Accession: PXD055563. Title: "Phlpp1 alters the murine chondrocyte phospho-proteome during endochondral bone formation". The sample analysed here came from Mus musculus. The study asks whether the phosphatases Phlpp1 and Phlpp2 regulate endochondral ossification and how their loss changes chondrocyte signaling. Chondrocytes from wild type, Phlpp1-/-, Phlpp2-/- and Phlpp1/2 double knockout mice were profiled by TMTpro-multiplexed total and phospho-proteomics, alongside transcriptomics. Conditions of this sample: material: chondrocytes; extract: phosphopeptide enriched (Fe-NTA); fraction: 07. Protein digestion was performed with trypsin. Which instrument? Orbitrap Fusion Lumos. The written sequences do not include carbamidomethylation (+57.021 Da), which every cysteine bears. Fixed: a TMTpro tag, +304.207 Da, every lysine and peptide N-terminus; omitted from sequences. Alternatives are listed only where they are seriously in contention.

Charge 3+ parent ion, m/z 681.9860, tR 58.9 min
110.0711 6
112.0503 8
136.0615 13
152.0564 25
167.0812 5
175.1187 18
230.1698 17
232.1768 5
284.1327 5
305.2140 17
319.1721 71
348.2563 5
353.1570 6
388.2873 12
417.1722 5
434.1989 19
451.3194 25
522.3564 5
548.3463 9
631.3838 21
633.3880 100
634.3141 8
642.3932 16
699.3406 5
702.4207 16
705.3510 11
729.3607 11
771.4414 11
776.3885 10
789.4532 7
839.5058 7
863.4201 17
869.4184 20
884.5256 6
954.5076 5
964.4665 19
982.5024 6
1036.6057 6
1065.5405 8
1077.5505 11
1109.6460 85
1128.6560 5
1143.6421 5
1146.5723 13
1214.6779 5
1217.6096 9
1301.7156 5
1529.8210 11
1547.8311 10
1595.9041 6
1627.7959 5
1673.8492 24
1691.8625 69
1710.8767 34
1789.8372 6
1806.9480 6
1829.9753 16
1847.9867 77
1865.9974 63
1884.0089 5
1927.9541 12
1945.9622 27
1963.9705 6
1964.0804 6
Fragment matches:
m/z 175.1187: y1
m/z 319.1721: y3
m/z 434.1989: y4
m/z 634.3141: y6
m/z 705.3510: y7
m/z 776.3885: y8
m/z 863.4201: y9
m/z 964.4665: y10
m/z 1077.5505: y11
m/z 548.3463: b2
m/z 729.3607: b3
m/z 417.1722: y4-NH3
m/z 1146.5723: y12-H3PO4
m/z 1217.6096: y13-H3PO4
m/z 631.3838: b3-H3PO4
m/z 702.4207: b4-H3PO4
m/z 869.4184: b5-H3PO4
m/z 982.5024: b6-H3PO4
m/z 1627.7959: b13-H3PO4
m/z 305.2140: whole tag
What it could be:
- SRT[Phospho]AS[Phospho]LTSAASIDGSR (moderate)
- S[Phospho]RTAS[Phospho]LTSAASIDGSR (very weak)
Positional isomers that this scan does not fully resolve.
Source protein: Protein NDRG2 (Ndrg2, Q9QYG0); Neutral mass: 2042.936 Da